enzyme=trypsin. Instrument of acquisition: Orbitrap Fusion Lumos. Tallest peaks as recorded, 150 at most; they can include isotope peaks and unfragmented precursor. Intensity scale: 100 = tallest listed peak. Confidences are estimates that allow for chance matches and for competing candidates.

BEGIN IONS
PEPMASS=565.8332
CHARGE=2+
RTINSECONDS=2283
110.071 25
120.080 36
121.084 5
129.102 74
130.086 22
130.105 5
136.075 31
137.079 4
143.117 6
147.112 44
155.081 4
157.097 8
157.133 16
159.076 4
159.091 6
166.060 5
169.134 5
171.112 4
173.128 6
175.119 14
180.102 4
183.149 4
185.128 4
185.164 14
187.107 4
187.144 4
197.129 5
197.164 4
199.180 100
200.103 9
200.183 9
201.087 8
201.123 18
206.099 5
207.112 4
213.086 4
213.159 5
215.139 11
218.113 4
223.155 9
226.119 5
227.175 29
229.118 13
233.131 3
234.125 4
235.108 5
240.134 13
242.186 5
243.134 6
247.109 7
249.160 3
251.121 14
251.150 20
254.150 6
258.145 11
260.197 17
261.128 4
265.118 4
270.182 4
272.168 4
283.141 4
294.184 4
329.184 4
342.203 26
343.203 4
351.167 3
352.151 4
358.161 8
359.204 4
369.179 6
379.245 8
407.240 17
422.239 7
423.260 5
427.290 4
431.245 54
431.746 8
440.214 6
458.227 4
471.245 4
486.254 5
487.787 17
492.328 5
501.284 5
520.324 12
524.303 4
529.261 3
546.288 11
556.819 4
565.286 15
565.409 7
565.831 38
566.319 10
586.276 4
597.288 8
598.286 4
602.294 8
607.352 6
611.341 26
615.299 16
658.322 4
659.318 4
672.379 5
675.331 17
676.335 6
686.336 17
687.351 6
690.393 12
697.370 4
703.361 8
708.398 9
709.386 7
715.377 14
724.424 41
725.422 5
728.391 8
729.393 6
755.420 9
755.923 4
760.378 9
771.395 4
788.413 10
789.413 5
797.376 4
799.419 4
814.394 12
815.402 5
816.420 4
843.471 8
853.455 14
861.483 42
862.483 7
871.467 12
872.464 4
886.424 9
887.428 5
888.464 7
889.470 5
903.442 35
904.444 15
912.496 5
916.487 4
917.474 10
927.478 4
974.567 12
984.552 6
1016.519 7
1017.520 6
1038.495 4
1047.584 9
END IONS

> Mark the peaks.
imm(H) at 110.07 | a2 at 129.10 | y1-NH3 at 130.09 | a2 13C at 130.11 | imm(Y) at 136.08 | imm(Y) 13C at 137.08 | y1 at 147.11 | b2 at 157.10 | LS-CO internal at 173.13 | VI-CO internal at 185.16 | LS internal at 201.12 | VI internal at 213.16 | IH-CO internal at 223.16 | a3 at 242.19 | TY-H2O internal at 247.11 | IH internal at 251.15 | y2 at 260.20 | TY internal at 265.12 | b3 at 270.18 | STY internal at 352.15 | a4 at 379.25 | b4 at 407.24 | y7-H2O(2+) at 422.24 | y3 at 423.26 | y7(2+) at 431.25 | y7(2+) 13C at 431.75 | y8(2+) at 487.79 | a5 at 492.33 | b5 at 520.32 | y4 at 524.30 | prec(2+) at 565.83 | b6 at 607.35 | y5 at 611.34 | b7-H2O at 690.39 | b7 at 708.40 | y6 at 724.42 | y6 13C at 725.42 | y7-H2O at 843.47 | b8-H2O at 853.46 | y7 at 861.48 | y7 13C at 862.48 | b8 at 871.47 | b8 13C at 872.46 | y8 at 974.57 | b9 at 984.55

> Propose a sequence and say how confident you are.
GVIHLSTYLK
Posterior probability: 0.99
Runners-up: none

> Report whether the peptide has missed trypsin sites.
No site was missed.

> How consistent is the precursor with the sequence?
That is an error of +2.0 ppm, since the calculated m/z is 565.8320.

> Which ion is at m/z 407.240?
You are looking at b4 at m/z 407.240, which corresponds to the first 4 residues (GVIH), charge 1+.